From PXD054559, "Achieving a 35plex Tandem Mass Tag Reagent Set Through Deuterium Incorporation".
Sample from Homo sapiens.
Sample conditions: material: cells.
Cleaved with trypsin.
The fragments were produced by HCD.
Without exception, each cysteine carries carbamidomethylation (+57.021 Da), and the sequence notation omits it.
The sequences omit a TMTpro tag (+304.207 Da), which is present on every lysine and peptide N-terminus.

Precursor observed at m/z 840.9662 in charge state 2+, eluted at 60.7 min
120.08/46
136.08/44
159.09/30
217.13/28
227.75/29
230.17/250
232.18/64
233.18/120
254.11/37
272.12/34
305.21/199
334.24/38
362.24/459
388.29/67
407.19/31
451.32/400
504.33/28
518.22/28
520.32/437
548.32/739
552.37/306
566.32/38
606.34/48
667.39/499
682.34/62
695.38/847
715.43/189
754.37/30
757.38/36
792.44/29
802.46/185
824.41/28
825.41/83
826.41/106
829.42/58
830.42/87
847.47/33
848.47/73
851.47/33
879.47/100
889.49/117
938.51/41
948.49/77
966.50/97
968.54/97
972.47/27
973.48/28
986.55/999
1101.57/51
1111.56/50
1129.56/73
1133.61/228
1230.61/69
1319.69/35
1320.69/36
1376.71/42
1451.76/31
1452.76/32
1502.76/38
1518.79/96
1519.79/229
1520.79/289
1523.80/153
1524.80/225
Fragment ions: 451.32 -> y1 +K, 552.37 -> y2 +T, 715.43 -> y3 +Y, 802.46 -> y4 +S, 889.49 -> y5 +S, 986.55 -> y6 +P, 1133.61 -> y7 +F, 1319.69 -> y8 +W, 362.24 -> b1 +G, 548.32 -> b2 +W, 695.38 -> b3 +F, 792.44 -> b4 +P, 879.47 -> b5 +S, 966.50 -> b6 +S, 1129.56 -> b7 +Y, 1230.61 -> b8 +T, 968.54 -> y6-18, 948.49 -> b6-18, 1111.56 -> b7-18, 334.24 -> a1, 520.32 -> a2, 667.39 -> a3, 851.47 -> a5, 938.51 -> a6, 1101.57 -> a7, 254.11 -> int(PSS-18), 272.12 -> int(PSS), 120.08 -> F immonium, 136.08 -> Y immonium, 159.09 -> W immonium, 305.21 -> whole tag, 1320.69 -> y8 isotope
Best candidate: GWFPSSYTK
Chance of being right: 99%
Modifications: only the fixed ones
Mass error: +0.6 ppm
Bonds covered: 8 of 8
Protein match: BAR/IMD domain-containing adapter protein 2-like 1 (BAIAP2L1, Q9UHR4)
Measured neutral mass: 1679.918 Da
Residues the ladder does not order: none